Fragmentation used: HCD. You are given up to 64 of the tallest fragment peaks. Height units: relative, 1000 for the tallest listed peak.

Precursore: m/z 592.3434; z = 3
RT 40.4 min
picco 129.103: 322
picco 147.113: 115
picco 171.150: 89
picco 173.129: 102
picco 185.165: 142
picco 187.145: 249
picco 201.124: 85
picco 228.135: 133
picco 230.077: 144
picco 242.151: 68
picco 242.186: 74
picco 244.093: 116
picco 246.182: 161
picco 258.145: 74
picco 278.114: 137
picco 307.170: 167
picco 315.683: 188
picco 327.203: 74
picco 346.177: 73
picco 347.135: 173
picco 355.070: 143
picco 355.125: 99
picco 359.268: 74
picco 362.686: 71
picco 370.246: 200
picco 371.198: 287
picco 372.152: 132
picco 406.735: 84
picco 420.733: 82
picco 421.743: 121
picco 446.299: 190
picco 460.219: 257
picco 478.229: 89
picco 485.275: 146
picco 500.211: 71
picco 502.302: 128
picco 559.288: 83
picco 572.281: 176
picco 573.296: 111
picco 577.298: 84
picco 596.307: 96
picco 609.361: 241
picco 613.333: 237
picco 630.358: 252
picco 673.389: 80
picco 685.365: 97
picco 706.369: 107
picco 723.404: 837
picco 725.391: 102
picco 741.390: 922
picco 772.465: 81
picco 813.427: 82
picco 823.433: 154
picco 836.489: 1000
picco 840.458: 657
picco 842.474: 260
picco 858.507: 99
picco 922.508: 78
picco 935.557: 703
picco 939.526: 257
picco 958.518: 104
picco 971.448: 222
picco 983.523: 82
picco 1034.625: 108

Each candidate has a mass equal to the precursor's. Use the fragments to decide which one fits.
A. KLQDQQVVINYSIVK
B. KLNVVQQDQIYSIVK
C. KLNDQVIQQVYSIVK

Option: A; peptide: KLQDQQVVINYSIVK. Matched b and y ions per candidate: 19 for A, 6 for B and 8 for C.

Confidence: 99%
Fragment ions:
m/z 836.489: y7
m/z 741.390: b6
m/z 723.404: y6
m/z 935.557: y8
m/z 840.458: b7
m/z 129.103: y1-H2O
m/z 371.198: b6++
m/z 939.526: b8
m/z 609.361: y5
m/z 613.333: b5
m/z 370.246: b3
m/z 446.299: y4
m/z 307.170: b5++
m/z 246.182: y2
m/z 823.433: b7-NH3
m/z 485.275: b4
m/z 278.114: int. NY
m/z 228.135: int. QV
m/z 372.152: int. QDQ
m/z 244.093: int. QD
m/z 147.113: y1
m/z 1034.625: y9
m/z 173.129: int. SI-CO
m/z 596.307: b5-NH3
m/z 478.229: int. INYS
m/z 201.124: int. SI
m/z 420.733: b7++
m/z 922.508: b8-NH3
m/z 359.268: y3
m/z 242.186: b2
m/z 327.203: int. QVV
m/z 362.686: b6-NH3++
m/z 500.211: int. QDQQ
m/z 242.151: int. LQ